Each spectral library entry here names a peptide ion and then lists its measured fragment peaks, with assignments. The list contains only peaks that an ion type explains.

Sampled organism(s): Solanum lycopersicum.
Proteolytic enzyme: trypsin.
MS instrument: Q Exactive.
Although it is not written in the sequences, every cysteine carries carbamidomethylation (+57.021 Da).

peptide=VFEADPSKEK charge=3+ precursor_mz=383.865
120.081 / 100 [immonium F]
129.102 / 36 [y_1-H2O]
130.086 / 11 [y_1-NH3]
147.113 / 16 [y_1]
216.134 / 3 [SK internal]
219.149 / 17 [a_2]
249.124 / 22 [FE-CO internal]
258.144 / 3 [y_2-H2O]
276.156 / 4 [y_2]
277.119 / 14 [FE internal]
285.666 / 3 [y_5-H2O(2+)]
294.672 / 13 [y_5(2+)]
313.188 / 9 [PSK internal]
404.252 / 3 [y_3]
442.232 / 5 [PSKE internal]
443.223 / 3 [y_8-H2O(2+)]
491.283 / 13 [y_4]
570.323 / 3 [y_5-H2O]
588.335 / 35 [y_5]
703.363 / 4 [y_6]
774.400 / 8 [y_7]
Posterior probability: 99%

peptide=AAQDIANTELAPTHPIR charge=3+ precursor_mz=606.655
110.072 / 39 [immonium H]
115.087 / 24 [a_2]
143.082 / 23 [b_2]
175.119 / 11 [y_1]
185.129 / 3 [IA internal]
186.088 / 8 [AN internal]
198.088 / 4 [NT-H2O internal]
201.124 / 14 [DI-CO internal]
216.098 / 13 [NT internal]
229.120 / 7 [DI internal]
231.097 / 4 [TE internal]
244.093 / 26 [QD internal]
261.661 / 5 [y_4(2+)]
271.139 / 7 [b_3]
300.156 / 11 [DIA internal]
315.131 / 9 [AQD internal]
357.177 / 3 [QDI internal]
360.712 / 11 [y_6(2+)]
385.256 / 33 [y_3]
386.168 / 16 [b_4]
396.230 / 4 [y_7(2+)]
416.180 / 5 [ANTE internal]
522.318 / 8 [y_4]
616.331 / 3 [y_11-NH3(2+)]
623.367 / 4 [y_5]
703.393 / 4 [y_6-NH3]
720.416 / 100 [y_6]
791.450 / 46 [y_7]
904.538 / 33 [y_8]
1033.586 / 15 [y_9]
1134.632 / 10 [y_10]
Posterior probability: 99%